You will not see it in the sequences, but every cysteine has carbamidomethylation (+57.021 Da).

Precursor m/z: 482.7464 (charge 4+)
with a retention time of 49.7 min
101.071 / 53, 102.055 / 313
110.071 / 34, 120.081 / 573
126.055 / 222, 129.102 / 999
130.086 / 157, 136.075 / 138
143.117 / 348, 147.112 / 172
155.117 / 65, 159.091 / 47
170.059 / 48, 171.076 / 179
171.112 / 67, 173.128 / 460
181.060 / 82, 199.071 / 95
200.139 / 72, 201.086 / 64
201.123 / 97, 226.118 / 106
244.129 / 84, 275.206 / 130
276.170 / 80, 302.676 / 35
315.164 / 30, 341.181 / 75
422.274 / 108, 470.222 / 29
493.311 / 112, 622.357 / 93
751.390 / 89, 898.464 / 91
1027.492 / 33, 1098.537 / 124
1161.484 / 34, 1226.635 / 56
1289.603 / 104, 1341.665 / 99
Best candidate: ESGLTVDKAEFEEAFKK, 99%
Mods: none; Molecular formula: C86H134N20O30; Matched intensity: 80%; Backbone bonds with an ion: 11 of 16; Protein match: Alanine--tRNA ligase (alaS, A0AA87NP49); Observed mass: 1926.956 Da
Peak labels: y1 147.11, y2 275.21, y3 422.27, y4 493.31, y5 622.36, y6 751.39, y7 898.46, y8 1027.49, y9 1098.54, y10 1226.64, y11 1341.67, y1-H2O 129.10, y1-NH3 130.09, y5-H2O++ 302.68, b2-H2O 199.07, b5-H2O 470.22, a1 102.06, internal GL-CO 143.12, internal GL 171.11, internal TV-CO 173.13, internal KA 200.14, internal AE 201.09, internal TV 201.12, internal DK 244.13, internal FK 276.17, internal DKA 315.16, imm. F 120.08

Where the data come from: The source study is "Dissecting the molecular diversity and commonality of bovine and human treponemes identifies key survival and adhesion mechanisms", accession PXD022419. Protease used: trypsin. Acquired on Q Exactive.